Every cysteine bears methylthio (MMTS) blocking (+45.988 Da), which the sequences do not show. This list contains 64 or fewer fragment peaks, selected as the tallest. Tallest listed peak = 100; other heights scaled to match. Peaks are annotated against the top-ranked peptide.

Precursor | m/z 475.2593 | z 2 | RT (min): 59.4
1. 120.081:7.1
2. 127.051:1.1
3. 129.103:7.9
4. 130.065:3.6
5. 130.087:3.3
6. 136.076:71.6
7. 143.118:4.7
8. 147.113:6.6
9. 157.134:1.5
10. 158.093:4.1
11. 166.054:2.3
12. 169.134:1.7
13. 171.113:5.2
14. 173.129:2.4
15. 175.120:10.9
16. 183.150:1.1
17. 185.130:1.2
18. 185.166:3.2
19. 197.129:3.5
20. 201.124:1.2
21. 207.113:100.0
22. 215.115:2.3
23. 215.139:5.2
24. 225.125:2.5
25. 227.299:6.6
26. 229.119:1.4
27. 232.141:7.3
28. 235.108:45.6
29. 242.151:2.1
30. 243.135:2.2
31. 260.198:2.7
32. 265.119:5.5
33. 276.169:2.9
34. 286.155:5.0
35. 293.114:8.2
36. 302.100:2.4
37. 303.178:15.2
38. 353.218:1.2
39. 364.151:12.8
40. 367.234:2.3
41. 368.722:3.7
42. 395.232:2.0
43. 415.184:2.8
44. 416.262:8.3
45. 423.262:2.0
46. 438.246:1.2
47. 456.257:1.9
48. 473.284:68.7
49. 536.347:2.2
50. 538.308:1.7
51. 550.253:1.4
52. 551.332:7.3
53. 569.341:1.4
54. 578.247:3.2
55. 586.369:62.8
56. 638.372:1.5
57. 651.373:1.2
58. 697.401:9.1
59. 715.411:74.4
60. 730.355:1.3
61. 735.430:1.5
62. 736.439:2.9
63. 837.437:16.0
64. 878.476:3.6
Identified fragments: 136.08: immonium Y, 143.12: int LG-CO, 157.13: int LA-CO, 158.09: y1-NH3, 171.11: int LG, 175.12: y1, 185.13: int LA, 207.11: a2, 215.12: y2-NH3, 215.14: int EL-CO, 225.13: int EL-H2O, 232.14: y2, 235.11: b2, 242.15: int GLA, 243.14: int EL, 265.12: int YE-CO, 286.16: y3-NH3, 293.11: int YE, 303.18: y3, 364.15: b3, 416.26: y4, 456.26: y5-NH3, 473.28: y5, 569.34: y6-NH3, 586.37: y6, 697.40: y7-H2O, 715.41: y7, 878.48: y8
Potential peptides:
- AYELGLAGR | near certain, 99%
Modifications: none; Theoretical neutral mass: 948.5029 Da; Error: +1.2 ppm; Explained intensity: 82%; Backbone bonds with an ion: 8 of 8; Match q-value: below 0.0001; Residues whose order the peaks leave open: none

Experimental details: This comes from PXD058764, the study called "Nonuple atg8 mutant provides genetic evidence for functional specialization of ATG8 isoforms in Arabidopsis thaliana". Species of origin: Arabidopsis thaliana. Sample details: strain: Col-0; material: seedlings, 7-day-old; extract: streptavidin pull-down of biotinylated proteins, on-bead trypsin digest. Protease: trypsin. Acquisition: HCD on Orbitrap Exploris 480.